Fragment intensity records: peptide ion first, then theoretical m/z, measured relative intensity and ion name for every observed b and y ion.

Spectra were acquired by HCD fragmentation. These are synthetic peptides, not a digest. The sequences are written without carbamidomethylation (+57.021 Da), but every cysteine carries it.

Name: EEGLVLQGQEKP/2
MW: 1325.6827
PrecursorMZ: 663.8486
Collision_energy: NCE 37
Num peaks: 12
116.071 48 y1
244.166 50 y2
259.092 40 b2
316.114 100 b3
373.208 10 y3
429.198 29 b4
528.266 15 b5
558.288 50 y5
686.347 33 y6
799.431 78 y7
898.499 53 y8
1068.605 19 y10

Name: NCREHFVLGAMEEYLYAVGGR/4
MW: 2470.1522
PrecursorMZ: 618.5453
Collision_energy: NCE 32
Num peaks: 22
175.119 16 y1
232.140 5 y2
289.162 34 y3
349.145 4 b5(2+)
388.230 47 y4
422.680 12 b6(2+)
459.267 69 y5
472.214 17 b7(2+)
528.756 7 b8(2+)
557.267 21 b9(2+)
592.785 60 b10(2+)
622.331 100 y6
644.306 7 y11(2+)
658.305 25 b11(2+)
697.283 9 b5
722.827 46 b12(2+)
735.415 39 y7
787.348 96 b13(2+)
868.880 29 b14(2+)
925.422 6 b15(2+)
943.420 12 b7
1056.504 11 b8

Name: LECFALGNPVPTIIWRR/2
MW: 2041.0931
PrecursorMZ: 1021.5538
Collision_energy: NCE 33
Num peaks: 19
175.119 42 y1
243.134 5 b2
403.165 34 b3
569.348 23 y9(2+)
621.270 30 b5
630.383 6 y4
654.880 16 y11(2+)
711.422 16 y12(2+)
734.354 8 b6
746.941 7 y13(2+)
791.376 7 b7
820.475 8 y14(2+)
900.491 100 y15(2+)
905.419 13 b8
941.568 21 y7
1101.540 5 b10
1137.689 31 y9
1308.754 16 y11
1421.838 5 y12

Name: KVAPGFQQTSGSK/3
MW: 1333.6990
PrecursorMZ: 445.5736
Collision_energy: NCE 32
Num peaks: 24
147.113 13 y1
189.603 1 y4(2+)
227.145 1 b5(2+)
228.171 4 b2
234.145 16 y2
240.127 1 y5(2+)
291.166 24 y3
299.208 27 b3
300.679 2 b6(2+)
364.708 1 b7(2+)
368.185 1 y7(2+)
378.198 42 y4
396.261 2 b4
428.737 1 b8(2+)
453.282 100 b5
479.246 55 y5
518.757 8 y10(2+)
600.350 32 b6
607.305 36 y6
728.409 7 b7
735.363 13 y7
856.468 1 b8
882.432 1 y8
939.453 3 y9

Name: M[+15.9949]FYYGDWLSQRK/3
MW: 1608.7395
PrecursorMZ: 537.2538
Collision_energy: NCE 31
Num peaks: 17
147.113 34 y1
259.656 7 y4(2+)
295.111 13 b2
316.198 12 y5(2+)
409.238 33 y6(2+)
431.272 14 y3
458.174 18 b3
466.751 13 y7(2+)
495.262 43 y8(2+)
518.305 97 y4
576.793 100 y9(2+)
631.389 31 y5
658.325 76 y10(2+)
731.859 22 y11(2+)
817.468 16 y6
932.495 9 y7
989.516 13 y8